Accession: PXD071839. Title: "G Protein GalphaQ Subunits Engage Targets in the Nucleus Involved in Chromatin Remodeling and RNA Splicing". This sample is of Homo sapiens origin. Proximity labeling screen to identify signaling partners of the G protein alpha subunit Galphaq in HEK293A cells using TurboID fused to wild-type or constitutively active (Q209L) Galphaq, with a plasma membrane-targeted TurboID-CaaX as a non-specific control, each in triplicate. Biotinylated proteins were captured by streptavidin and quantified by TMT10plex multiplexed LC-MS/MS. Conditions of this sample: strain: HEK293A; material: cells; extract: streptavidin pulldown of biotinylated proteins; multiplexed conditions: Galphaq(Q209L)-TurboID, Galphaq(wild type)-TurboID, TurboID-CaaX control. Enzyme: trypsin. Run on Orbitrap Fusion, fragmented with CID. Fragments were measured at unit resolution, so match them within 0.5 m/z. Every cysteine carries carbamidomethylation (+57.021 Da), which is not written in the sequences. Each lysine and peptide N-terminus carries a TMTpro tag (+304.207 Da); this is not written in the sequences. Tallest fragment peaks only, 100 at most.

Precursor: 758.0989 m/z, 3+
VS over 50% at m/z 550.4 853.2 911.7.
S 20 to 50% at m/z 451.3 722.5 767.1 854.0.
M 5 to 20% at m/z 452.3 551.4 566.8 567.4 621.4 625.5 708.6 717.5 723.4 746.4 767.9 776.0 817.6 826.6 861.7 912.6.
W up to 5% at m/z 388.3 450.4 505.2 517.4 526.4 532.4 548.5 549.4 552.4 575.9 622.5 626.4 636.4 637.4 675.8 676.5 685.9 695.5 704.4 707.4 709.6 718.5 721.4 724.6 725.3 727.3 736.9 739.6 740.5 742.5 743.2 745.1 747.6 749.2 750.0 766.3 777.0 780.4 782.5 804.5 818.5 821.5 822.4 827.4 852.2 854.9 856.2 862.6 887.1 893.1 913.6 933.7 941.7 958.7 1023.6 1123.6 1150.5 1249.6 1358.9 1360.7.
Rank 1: TVMPCGTVVTTVTAVK
Posterior probability: 0.99
Mods: only the fixed ones | Formula: C87[13C]14H176N20[15N]4O29S2 | Calculated monoisotopic mass: 2271.2828 Da | Source protein: C2 domain-containing protein 2 (C2CD2, Q9Y426) | Stretches of unproven order: T1-M3, P4-V8
Matched peaks: y1 451.3 | y2 550.4 | y3 621.4 | y4 722.5 | y5 821.5 | b3 636.4 | b8 2+ 575.9 | b9 2+ 625.5 | b10 2+ 675.8 | b12 2+ 776.0 | b13 2+ 826.6 | b15 2+ 911.7 | y5-NH3 804.5 | b8-H2O 2+ 566.8 | b11-H2O 2+ 717.5 | b12-H2O 2+ 767.1 | b13-H2O 2+ 817.6 | b14-H2O 2+ 853.2 | y1 M+1 452.3 | y2 M+1 551.4 | y3 M+1 622.5 | b3 M+1 637.4 | y4 M+1 723.4 | y5 M+1 822.4